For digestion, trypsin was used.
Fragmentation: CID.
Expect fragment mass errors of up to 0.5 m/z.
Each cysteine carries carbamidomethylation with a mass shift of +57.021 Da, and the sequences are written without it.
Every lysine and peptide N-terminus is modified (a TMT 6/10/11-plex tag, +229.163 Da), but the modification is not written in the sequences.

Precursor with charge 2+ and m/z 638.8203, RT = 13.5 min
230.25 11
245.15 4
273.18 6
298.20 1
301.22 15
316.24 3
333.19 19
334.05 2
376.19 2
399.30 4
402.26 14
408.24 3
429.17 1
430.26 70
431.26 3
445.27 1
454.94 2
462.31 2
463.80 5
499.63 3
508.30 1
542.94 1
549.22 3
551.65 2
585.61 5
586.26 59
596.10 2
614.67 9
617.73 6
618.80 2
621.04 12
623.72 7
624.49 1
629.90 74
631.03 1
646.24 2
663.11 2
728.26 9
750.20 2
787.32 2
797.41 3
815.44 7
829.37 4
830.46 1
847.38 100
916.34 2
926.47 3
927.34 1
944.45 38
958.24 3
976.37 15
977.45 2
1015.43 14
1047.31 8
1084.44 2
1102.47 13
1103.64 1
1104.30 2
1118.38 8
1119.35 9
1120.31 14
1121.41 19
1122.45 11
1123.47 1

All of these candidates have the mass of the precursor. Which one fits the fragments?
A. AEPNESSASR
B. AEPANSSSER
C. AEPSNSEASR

C fits best.

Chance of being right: 99%
Peak assignments: 847.38 is y8, 629.90 is prec-H2O 2+, 430.26 is b2, 586.26 is a4, 944.45 is b7, 333.19 is y3, 976.37 is y9, 301.22 is b1, 402.26 is a2, 1015.43 is b8, 1102.47 is b9, 728.26 is b5, 815.44 is b6, 273.18 is a1, 829.37 is y8-H2O, 245.15 is y2-NH3, 431.26 is b2 iso1, 926.47 is b7-H2O, 549.22 is y5, 316.24 is y3-NH3, 797.41 is b6-H2O, 977.45 is y9 iso1, 462.31 is y4, 1084.44 is b9-H2O, 750.20 is y7, 1103.64 is b9 iso1